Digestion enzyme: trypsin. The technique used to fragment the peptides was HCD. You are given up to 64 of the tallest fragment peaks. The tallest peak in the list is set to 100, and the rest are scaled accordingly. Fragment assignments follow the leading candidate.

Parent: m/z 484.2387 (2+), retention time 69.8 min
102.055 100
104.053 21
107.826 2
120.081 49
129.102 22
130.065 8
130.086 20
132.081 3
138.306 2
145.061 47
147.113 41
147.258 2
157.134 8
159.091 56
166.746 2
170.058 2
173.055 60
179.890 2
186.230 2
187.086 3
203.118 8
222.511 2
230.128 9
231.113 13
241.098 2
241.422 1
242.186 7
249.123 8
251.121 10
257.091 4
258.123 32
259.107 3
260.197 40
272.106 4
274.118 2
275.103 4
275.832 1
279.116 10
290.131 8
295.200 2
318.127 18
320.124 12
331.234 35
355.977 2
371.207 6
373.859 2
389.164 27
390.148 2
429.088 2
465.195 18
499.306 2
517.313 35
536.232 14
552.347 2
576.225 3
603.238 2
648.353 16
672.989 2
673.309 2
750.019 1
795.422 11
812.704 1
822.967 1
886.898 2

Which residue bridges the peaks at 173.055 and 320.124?
For a gap of 147.069, the match is phenylalanine (F), with residue mass 147.068.

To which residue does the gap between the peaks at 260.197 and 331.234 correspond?
The two peaks differ by 71.037; this matches alanine (A), residue mass 71.037.

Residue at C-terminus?
Residue: lysine (K).

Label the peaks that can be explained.
147.113 y1 +K
260.197 y2 +L
331.234 y3 +A
517.313 y4 +W
648.353 y5 +M
795.422 y6 +F
173.055 b1 +[Carbamyl]-E
320.124 b2 +F
129.102 y1-H2O
130.086 y1-NH3
242.186 y2-H2O
499.306 y4-H2O
145.061 a1
230.128 internal WA-CO
251.121 internal FM-CO
258.123 internal WA
279.116 internal FM
290.131 internal MW-CO
318.127 internal MW
371.207 internal WAL
389.164 internal MWA
465.195 internal FMW
536.232 internal FMWA
102.055 immonium E
104.053 immonium M
120.081 immonium F
159.091 immonium W

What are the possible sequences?
[Carbamyl]-EFMWALK
Certainty: 99%

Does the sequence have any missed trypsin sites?
No, none.

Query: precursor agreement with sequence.
The computed m/z is 484.2389; the error is therefore -0.5 ppm.